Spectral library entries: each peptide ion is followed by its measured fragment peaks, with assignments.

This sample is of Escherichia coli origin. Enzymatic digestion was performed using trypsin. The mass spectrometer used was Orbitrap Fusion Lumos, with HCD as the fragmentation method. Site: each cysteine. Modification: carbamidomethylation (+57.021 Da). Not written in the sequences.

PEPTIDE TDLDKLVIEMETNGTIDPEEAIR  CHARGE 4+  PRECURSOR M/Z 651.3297
'171.08': 3.6, '175.12': 5.2 <y1>, '178.29': 9.9, '189.09': 5.6 <a2>, '217.08': 11.3 <b2>, '227.10': 3.5 <int PE>, '229.12': 10.7 <int DL>, '261.09': 4.4 <int EM>,
'330.17': 4.5 <b3>, '357.69': 65.0 <y6 2+>, '359.24': 6.1 <y3>, '415.21': 23.9 <y7 2+>, '449.77': 3.6 <b8 2+>, '471.75': 4.5 <y8 2+>, '488.28': 14.3 <y4>, '514.29': 6.9 <b9 2+>,
'548.27': 5.6, '569.37': 4.0, '586.30': 4.3, '617.33': 12.8 <y5>, '644.33': 4.4 <b11 2+>, '646.83': 7.6 <prec-H2O 4+>, '647.08': 9.5 <prec-NH3 4+>, '647.33': 7.9 <prec-NH3 4+ isotope>,
'668.36': 3.3 <b6-H2O>, '686.37': 9.3 <b6>, '714.38': 100.0 <y6>, '780.39': 10.3 <b14 2+>, '785.44': 33.9 <b7>, '813.40': 4.7, '821.91': 9.4 <b15-H2O 2+>, '829.41': 63.0 <y7>,
'858.37': 3.2, '898.53': 24.5 <b8>, '942.49': 22.2 <y8>, '944.97': 3.9 <b17 2+>, '1027.57': 19.2 <b9>, '1100.56': 3.4 <y10>, '1158.61': 7.5 <b10>, '1287.66': 6.6 <b11>
Match confidence: 99%

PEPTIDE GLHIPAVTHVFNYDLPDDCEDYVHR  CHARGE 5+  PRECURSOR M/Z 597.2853
'175.12': 2.9 <y1>, '178.29': 3.5, '279.10': 3.0 <int YD>, '308.17': 12.8 <b3>, '312.18': 4.9 <y2>, '328.12': 2.2 <int PDD>, '393.26': 2.3 <a4>, '411.25': 3.1 <y3>,
'421.26': 12.4 <b4>, '435.85': 38.9 <y10 3+>, '473.54': 2.4 <y11 3+>, '513.30': 3.2 <b10 2+>, '522.27': 4.7 <b14 3+>, '522.60': 5.1 <b14 3+ isotope>, '547.22': 3.1 <y8 2+>, '574.31': 4.0 <y4>,
'586.83': 3.6 <b11 2+>, '593.68': 3.2 <prec-H2O 5+>, '593.88': 6.7 <prec-NH3 5+>, '594.08': 6.2 <prec-NH3 5+ isotope>, '594.28': 3.5 <prec-NH3 5+ 2nd isotope>, '604.74': 9.6 <y9 2+>, '643.86': 24.8 <b12 2+>, '644.26': 3.3 <y10-H2O 2+>,
'653.26': 100.0 <y10 2+>, '689.34': 3.8 <y5>, '709.81': 11.1 <y11 2+>, '725.39': 8.4 <b13 2+>, '732.22': 3.5 <int PDDCED>, '767.32': 4.5 <y12 2+>, '774.39': 3.0 <b14-NH3 2+>, '782.90': 57.9 <b14 2+>,
'818.38': 2.3 <y6>, '839.44': 15.2 <b15 2+>, '866.45': 2.3, '978.41': 2.5 <y7>, '1093.44': 3.5 <y8>, '1144.55': 15.3, '1208.47': 4.2 <y9>, '1257.63': 3.3
Match confidence: 99%

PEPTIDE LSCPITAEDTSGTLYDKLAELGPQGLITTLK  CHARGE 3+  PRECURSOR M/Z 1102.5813
'178.28': 11.4, '178.29': 39.7, '183.15': 7.1, '252.13': 5.6, '343.14': 52.4 <b3-H2O>, '361.16': 17.8 <b3>, '371.18': 8.3 <int CPI>, '458.21': 5.9 <b4>,
'462.29': 10.0 <y4>, '571.29': 10.5 <b5>, '575.38': 5.6 <y5>, '654.33': 5.4 <b6-H2O>, '745.48': 6.7 <y7>, '970.60': 34.7 <y9>, '982.53': 18.2 <y28 3+>, '983.48': 5.3 <b18 2+>,
'1019.00': 6.4 <b19 2+>, '1027.62': 55.8 <y10>, '1030.20': 8.3, '1035.88': 32.5 <y29 3+>, '1040.51': 5.7, '1048.50': 6.1, '1066.61': 6.5, '1083.52': 7.4 <b20 2+>,
'1096.58': 13.5 <prec-H2O 3+>, '1131.56': 5.7, '1140.06': 15.7 <b21 2+>, '1140.70': 18.8 <y11>, '1160.15': 11.7 <y22 2+>, '1168.57': 15.7 <b22 2+>, '1217.66': 14.9 <y23 2+>, '1269.74': 16.7 <y12>,
'1282.18': 24.4 <y24 2+>, '1317.70': 34.8 <y25 2+>, '1340.78': 15.7 <y13>, '1368.22': 61.5 <y26 2+>, '1424.77': 7.2 <y27 2+>, '1453.86': 6.3 <y14>, '1464.79': 6.0 <y28-NH3 2+>, '1473.29': 100.0 <y28 2+>
Match confidence: 99%